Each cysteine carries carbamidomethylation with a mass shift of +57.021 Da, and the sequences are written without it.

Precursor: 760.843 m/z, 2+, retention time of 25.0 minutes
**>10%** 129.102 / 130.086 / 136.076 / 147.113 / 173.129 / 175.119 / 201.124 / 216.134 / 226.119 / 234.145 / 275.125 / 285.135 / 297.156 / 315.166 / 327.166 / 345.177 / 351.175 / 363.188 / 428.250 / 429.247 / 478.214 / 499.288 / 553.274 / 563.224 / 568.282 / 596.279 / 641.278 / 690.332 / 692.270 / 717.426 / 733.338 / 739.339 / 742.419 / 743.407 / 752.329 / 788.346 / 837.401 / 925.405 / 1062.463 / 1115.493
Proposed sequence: [+43.0058]-SLTNHHFYDESK
Confidence in the match: confident, 99%
Formula: C66H93N19O23 | Calculated monoisotopic mass: 1519.6692 Da | Share of listed intensity explained: 56% | Backbone bonds with an ion: 9 of 11 | Source protein: Glucosidase 2 subunit beta (PRKCSH, P14314) | Residues: 24-35 | Organism: Homo sapiens | Precursor neutral mass: 1519.671 Da | Residues the ladder does not order: S1-T3
Peak labels:
mz,ion
147.113,y1+
234.145,y2+
363.188,y3+
478.214,y4+
641.278,y5+
788.346,y6+
925.405,y7+
1062.463,y8+
345.177,b3+
596.279,b5+
733.338,b6+
129.102,y1-H2O+
130.086,y1-NH3+
226.119,b2-H2O+
327.166,b3-H2O+
216.134,a2+
568.282,a5+
752.329,precursor-NH3++
275.125,int. HH
285.135,int. HF
563.224,int. HFYD
136.076,imm(Y)

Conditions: The analysed material came from Homo sapiens. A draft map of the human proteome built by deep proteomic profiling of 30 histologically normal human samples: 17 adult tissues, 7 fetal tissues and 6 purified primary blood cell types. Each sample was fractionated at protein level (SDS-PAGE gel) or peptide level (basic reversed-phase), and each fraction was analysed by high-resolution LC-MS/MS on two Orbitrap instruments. Recorded for this sample: clinical group: histologically normal; time: adult; material: monocytes; extract: basic reversed-phase peptide fractionation; method: basic reversed-phase fractionation, LTQ Orbitrap Elite; fraction: 21. These are HCD spectra.